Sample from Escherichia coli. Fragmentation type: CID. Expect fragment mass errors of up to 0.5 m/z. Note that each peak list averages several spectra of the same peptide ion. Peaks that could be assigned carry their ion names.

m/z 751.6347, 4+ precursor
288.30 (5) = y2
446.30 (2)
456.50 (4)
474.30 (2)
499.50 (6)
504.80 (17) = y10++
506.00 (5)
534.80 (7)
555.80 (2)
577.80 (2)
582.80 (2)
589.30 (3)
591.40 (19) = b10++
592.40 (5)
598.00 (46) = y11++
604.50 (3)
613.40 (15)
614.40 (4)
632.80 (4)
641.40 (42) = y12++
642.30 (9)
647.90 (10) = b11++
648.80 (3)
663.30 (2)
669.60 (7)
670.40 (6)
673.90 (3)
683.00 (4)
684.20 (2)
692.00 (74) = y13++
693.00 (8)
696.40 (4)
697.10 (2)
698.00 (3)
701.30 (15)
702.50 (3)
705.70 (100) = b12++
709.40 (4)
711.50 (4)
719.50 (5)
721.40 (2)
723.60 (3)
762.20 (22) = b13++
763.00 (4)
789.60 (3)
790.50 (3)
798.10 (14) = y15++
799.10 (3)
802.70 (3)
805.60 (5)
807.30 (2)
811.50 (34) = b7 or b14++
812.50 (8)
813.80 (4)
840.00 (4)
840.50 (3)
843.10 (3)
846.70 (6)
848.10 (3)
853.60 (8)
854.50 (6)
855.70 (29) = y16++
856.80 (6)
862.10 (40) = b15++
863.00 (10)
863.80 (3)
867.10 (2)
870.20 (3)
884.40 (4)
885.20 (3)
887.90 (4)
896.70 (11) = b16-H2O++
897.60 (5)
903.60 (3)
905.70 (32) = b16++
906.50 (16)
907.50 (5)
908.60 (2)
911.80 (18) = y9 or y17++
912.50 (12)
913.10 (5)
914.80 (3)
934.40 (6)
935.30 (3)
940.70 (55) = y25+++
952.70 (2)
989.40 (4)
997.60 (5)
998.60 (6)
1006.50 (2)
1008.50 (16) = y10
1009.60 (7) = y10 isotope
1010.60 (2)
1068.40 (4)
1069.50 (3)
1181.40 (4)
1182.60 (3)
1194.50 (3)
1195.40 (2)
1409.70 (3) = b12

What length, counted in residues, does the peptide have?
The peptide has 27 residues.

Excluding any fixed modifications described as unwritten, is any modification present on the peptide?
Modifications to report: none.

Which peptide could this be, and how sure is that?
ALPDEERQEIIDIVTSWPGVSGAHDLR
ID confidence: 99%

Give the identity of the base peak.
Ion b12++ is the peak at m/z 705.70: the first 12 residues (ALPDEERQEIID), charge 2+.

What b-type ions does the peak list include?
b10, b11, b12, b13, b15 and b16.

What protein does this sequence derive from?
Cation-efflux pump FieF (fieF, P69380), residues 209 to 235.